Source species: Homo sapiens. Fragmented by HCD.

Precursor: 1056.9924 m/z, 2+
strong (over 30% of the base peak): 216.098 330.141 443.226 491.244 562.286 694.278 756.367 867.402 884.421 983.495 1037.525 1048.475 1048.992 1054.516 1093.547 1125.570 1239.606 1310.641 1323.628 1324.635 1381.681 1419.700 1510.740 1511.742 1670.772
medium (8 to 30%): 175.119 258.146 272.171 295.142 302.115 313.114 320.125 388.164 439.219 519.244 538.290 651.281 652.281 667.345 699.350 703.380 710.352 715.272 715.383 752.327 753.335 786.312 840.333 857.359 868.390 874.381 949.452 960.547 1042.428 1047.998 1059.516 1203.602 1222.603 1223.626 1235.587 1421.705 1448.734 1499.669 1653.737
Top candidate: TNNLC(+57.02)EAANAAVQGHASQEK
Confidence: 99%
Mods: carbamidomethylation on C5
Precursor error: +2.3 ppm
Precursor neutral mass: 2111.970 Da
Peaks accounted for:
* 216.10 = b2
* 258.15 = y2-H2O
* 313.11 = b3-NH3
* 330.14 = b3
* 388.16 = int. NLC(+57.02)
* 443.23 = b4
* 491.24 = y4
* 519.24 = y10-NH3²⁺
* 562.29 = y5
* 699.35 = y6
* 715.27 = b6-NH3
* 756.37 = y7
* 786.31 = b7-NH3
* 857.36 = b8-NH3
* 867.40 = y8-NH3
* 874.38 = b8
* 884.42 = y8
* 949.45 = y18²⁺
* 983.50 = y9
* 1042.43 = b10-NH3
* 1048.00 = parent-H2O²⁺
* 1048.48 = parent-NH3²⁺
* 1054.52 = y10
* 1125.57 = y11
* 1222.60 = y12-NH3
* 1239.61 = y12
* 1310.64 = y13
* 1381.68 = y14
* 1510.74 = y15
* 1511.74 = y15 M+1
* 1653.74 = y16-NH3
* 1670.77 = y16